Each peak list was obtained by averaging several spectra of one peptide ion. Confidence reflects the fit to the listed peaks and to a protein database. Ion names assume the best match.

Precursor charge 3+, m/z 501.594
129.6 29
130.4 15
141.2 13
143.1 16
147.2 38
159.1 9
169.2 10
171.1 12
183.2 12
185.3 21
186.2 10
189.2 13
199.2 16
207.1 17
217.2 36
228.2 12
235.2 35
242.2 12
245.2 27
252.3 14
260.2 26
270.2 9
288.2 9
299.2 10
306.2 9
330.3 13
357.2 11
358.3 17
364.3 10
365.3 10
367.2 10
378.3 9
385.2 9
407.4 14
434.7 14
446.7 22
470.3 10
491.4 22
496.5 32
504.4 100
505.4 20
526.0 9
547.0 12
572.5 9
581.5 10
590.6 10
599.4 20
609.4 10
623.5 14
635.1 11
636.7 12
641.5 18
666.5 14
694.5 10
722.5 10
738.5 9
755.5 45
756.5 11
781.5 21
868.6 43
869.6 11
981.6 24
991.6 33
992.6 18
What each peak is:
  147.2 y1
  260.2 y2
  407.4 y3
  504.4 y4
  641.5 y5
  755.5 y6
  378.3 y6^2
  868.6 y7
  434.7 y7^2
  981.6 y8
  599.4 y10^2
  635.1 y11^2
  235.2 b2
  306.2 b3
  623.5 y5-H2O
  738.5 y6-NH3
  217.2 b2-H2O
  288.2 b3-H2O
  207.1 a2
  491.4 y8^2 or b9-H2O^2
  505.4 y4+i
  756.5 y6+i
  869.6 y7+i
Suggested sequence: M(+15.99)SASELLNHPFLK
Match confidence: very high, 99%
Modifications: oxidation on M1
Share of listed intensity explained: 49%
Backbone bonds with an ion: 10 of 12

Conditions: The sample is from Zea mays. Fragment ions were generated by HCD. Expect fragment mass errors of up to 0.5 m/z.